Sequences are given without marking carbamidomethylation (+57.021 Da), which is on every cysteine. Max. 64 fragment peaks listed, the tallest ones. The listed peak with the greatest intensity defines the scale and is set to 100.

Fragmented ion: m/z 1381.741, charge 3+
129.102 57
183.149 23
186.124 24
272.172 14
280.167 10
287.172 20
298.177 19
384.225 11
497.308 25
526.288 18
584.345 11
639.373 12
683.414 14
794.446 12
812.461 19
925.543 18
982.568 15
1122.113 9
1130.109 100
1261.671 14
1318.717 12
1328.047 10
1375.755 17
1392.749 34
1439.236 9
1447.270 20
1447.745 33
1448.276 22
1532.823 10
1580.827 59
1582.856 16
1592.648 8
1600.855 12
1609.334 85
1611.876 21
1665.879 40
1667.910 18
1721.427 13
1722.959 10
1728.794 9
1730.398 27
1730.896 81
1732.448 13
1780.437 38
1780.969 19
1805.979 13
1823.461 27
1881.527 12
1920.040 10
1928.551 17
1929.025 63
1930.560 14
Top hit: TGKPLSVELGPGIMGAIFDGIQRPLSDISSQTQSIYIPR picked at isotope +1
ID confidence: 90%
Lower-ranked matches: none in contention
Mods: none; Chemical formula: C184H301N49O57S; Bond coverage: 12 of 38; Taxon: Homo sapiens; Precursor neutral mass: 4142.201 Da (M+1 peak); Order not shown by the fragments: T1-K3, P11-I13, M14-D19, G20-D27, I28-I37, P38-R39
Peaks accounted for:
* 1130.109 = y20++
* 1609.334 = y30++
* 1730.896 = y32++ isotope
* 1580.827 = y29++
* 1665.879 = y31++
* 1392.749 = y12
* 1730.398 = y32++
* 1823.461 = y34++
* 497.308 = b5
* 186.124 = int GK
* 1447.270 = y26++
* 287.172 = b3
* 298.177 = int PLS
* 812.461 = b8
* 526.288 = int PLSVE
* 925.543 = b9
* 1928.551 = y36++
* 1375.755 = b27++
* 982.568 = b10
* 1261.671 = y11-H2O
* 272.172 = y2
* 683.414 = b7
* 1721.427 = y32-H2O++
* 639.373 = int PLSVEL
* 1600.855 = y30-NH3++
* 794.446 = b8-H2O
* 584.345 = b6
* 384.225 = b4
* 1920.040 = y36-NH3++
* 280.167 = int PLS-H2O

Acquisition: The sample analysed here came from Homo sapiens. Sample details: clinical group: histologically normal; time: adult; material: monocytes; extract: basic reversed-phase peptide fractionation; method: basic reversed-phase fractionation, LTQ Orbitrap Elite; fraction: 06. Proteins were proteolysed with trypsin. Fragmentation = HCD.